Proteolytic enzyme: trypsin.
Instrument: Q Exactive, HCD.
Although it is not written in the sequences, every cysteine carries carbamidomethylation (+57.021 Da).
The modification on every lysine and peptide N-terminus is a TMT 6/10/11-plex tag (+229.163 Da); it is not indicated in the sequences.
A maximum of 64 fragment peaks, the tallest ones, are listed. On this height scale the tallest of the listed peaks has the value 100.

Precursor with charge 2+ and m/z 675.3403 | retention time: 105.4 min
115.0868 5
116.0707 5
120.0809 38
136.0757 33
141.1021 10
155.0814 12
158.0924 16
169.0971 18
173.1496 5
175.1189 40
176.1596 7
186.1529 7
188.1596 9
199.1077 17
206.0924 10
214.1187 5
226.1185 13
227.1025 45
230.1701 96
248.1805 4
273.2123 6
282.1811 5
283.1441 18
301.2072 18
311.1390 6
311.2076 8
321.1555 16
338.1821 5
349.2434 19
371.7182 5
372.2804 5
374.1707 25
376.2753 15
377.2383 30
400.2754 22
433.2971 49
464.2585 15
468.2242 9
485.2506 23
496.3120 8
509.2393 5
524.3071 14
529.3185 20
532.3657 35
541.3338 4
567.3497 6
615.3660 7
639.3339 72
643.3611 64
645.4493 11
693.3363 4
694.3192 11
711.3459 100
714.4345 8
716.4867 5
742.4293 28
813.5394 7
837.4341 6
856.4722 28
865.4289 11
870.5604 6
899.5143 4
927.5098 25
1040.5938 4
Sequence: FFDPEFYR 0.99
Modified residues: only the fixed ones
Formula: C64[13C]4H89N12[15N]O16
Monoisotopic mass: 1348.6655 Da
Precursor mass error: +0.4 ppm
Cleavages seen: 6 of 7
Measured neutral mass: 1348.666 Da
Peak annotations:
imm(F): 120.0809
imm(Y): 136.0757
y1-NH3: 158.0924
y1: 175.1189
tag ion: 230.1701
y2-NH3: 321.1555
y2: 338.1821
a1: 349.2434
PEF internal: 374.1707
b1: 377.2383
y3-NH3: 468.2242
y3: 485.2506
a2: 496.3120
b2: 524.3071
b3: 639.3339
y5-H2O: 693.3363
y5-NH3: 694.3192
y5: 711.3459
a5: 837.4341
b5: 865.4289